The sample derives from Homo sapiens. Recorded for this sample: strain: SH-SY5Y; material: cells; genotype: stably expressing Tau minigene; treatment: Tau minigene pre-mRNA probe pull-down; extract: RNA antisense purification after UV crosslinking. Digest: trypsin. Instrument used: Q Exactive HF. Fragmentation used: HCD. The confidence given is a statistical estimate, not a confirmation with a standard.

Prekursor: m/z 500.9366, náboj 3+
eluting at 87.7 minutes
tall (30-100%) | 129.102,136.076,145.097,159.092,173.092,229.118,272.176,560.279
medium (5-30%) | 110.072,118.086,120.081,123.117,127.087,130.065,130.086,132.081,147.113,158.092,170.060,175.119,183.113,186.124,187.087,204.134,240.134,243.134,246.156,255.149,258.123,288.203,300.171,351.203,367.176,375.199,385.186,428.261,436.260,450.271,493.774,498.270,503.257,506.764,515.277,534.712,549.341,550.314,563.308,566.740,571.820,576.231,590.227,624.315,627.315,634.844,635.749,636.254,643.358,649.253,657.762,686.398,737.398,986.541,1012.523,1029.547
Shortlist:
1) TAWLDGK(carb)HVVFGK [likely, 70%]
2) (carb)-TAWLDGKHVVFGK [long shot, 10%]
Peak labels, assuming the first: [(145.097, "a2"), (159.092, "Imm-W"), (129.102, "y1-H2O"), (173.092, "b2"), (204.134, "y2"), (351.203, "y3"), (110.072, "Imm-H"), (686.398, "y6"), (147.113, "y1"), (450.271, "y4"), (120.081, "Imm-F"), (130.086, "y1-NH3"), (515.277, "y9++"), (571.820, "y10++"), (186.124, "y2-H2O"), (549.341, "y5"), (506.764, "y9-NH3++"), (563.308, "y10-NH3++"), (1012.523, "y9-NH3"), (1029.547, "y9")]